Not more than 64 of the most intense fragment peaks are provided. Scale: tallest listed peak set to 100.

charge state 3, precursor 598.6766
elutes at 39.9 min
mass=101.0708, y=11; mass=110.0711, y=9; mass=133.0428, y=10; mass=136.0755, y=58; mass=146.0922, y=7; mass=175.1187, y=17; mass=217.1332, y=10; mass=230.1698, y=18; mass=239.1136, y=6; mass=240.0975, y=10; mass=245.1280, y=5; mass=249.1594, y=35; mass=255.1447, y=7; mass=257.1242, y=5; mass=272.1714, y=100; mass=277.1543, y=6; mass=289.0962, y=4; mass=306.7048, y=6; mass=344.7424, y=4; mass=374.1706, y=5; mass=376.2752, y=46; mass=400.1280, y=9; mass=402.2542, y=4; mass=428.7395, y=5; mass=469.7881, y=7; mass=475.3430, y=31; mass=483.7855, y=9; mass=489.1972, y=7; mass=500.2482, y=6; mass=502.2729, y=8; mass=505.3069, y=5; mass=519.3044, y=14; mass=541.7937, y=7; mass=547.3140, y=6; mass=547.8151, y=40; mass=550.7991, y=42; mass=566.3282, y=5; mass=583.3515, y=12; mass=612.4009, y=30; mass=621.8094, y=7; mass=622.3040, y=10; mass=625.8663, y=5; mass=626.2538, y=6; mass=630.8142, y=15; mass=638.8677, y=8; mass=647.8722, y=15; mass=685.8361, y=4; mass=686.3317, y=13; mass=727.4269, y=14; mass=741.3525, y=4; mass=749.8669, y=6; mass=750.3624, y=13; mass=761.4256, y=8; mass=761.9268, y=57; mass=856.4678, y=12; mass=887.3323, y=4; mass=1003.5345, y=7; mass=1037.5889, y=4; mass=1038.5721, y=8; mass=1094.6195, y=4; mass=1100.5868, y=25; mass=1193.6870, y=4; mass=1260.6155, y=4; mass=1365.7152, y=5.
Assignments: Y immonium (136.0755), y1 (175.1187), whole tag (230.1698), y2-17 (255.1447), y2 (272.1714), b3(2+) (402.2542), b4(2+) (483.7855), b5(2+) (519.3044), b6(2+) (547.8151), b8-18(2+) (638.8677), b8(2+) (647.8722), b10(2+) (761.9268), b6 (1094.6195), b7 (1193.6870)
Top candidate: (+229.16)-K(+229.16)ESYAGVTLDPR
Confidence in the match: 0.99
Formula: C74[13C]8H134N18[15N]2O24; Error: -0.5 ppm; Matched intensity: 40%; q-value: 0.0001; From protein: Complement C5 (C5, A0ABI7X0N2); Protein's organism: Felis catus; Precursor neutral mass: 1793.008 Da; Residues the ladder does not order: K1-S3, L9-D10

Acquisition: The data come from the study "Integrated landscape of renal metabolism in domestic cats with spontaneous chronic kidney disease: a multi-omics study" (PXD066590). The analysed material came from Felis catus. Sample conditions: material: kidney medulla. Cleaved with trypsin. The peptides were measured on Orbitrap Fusion Lumos.